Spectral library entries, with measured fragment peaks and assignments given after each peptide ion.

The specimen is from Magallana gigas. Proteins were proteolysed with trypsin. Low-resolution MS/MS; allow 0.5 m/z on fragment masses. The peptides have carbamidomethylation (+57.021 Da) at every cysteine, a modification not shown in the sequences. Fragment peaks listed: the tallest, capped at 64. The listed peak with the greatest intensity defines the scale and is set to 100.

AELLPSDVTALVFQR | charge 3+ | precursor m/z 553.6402
- mz 201.09 height 12 ion b2+
- mz 303.29 height 16 ion y2+
- mz 314.29 height 16 ion b3+
- mz 399.35 height 12 ion a4+
- mz 417.93 height 10 ion y7++
- mz 427.34 height 35 ion b4+
- mz 433.33 height 7 ion y3-NH3+
- mz 439.32 height 7
- mz 440.30 height 10
- mz 450.32 height 91 ion y3+
- mz 451.29 height 18 ion y3+ 13C
- mz 455.00 height 7 ion b9-H2O++
- mz 463.73 height 11 ion b9++
- mz 468.14 height 7
- mz 490.43 height 54 ion b10-H2O++
- mz 499.41 height 17 ion b10++
- mz 510.32 height 8
- mz 518.33 height 8
- mz 522.41 height 8
- mz 525.32 height 13
- mz 531.30 height 9 ion y4-H2O+
- mz 532.35 height 13 ion y4-NH3+
- mz 533.36 height 9
- mz 535.38 height 20
- mz 536.27 height 29
- mz 537.23 height 9
- mz 538.32 height 8
- mz 539.54 height 9
- mz 541.35 height 17
- mz 542.10 height 9
- mz 544.48 height 31
- mz 545.32 height 9
- mz 549.31 height 31 ion y4+
- mz 574.64 height 9
- mz 605.56 height 100 ion b12++
- mz 608.04 height 13
- mz 617.05 height 99 ion y11++
- mz 623.58 height 8
- mz 624.19 height 8
- mz 648.52 height 16
- mz 662.46 height 36 ion y5+
- mz 663.47 height 10 ion y5+ 13C
- mz 669.92 height 18 ion b13-H2O++
- mz 673.61 height 31 ion y12++
- mz 675.93 height 15
- mz 679.11 height 22 ion b13++
- mz 684.36 height 13
- mz 693.67 height 9
- mz 699.62 height 12
- mz 717.13 height 7
- mz 721.22 height 13
- mz 723.96 height 13
- mz 726.46 height 7 ion b7+
- mz 730.12 height 69 ion y13++
- mz 731.07 height 8
- mz 733.48 height 12 ion y6+
- mz 754.73 height 11
- mz 783.44 height 17
- mz 825.44 height 10 ion b8+
- mz 895.54 height 13
- mz 997.51 height 22 ion b10+
- mz 998.51 height 10 ion b10+ 13C
- mz 1110.57 height 14 ion b11+
- mz 1111.60 height 7 ion b11+ 13C
ID confidence: 0.99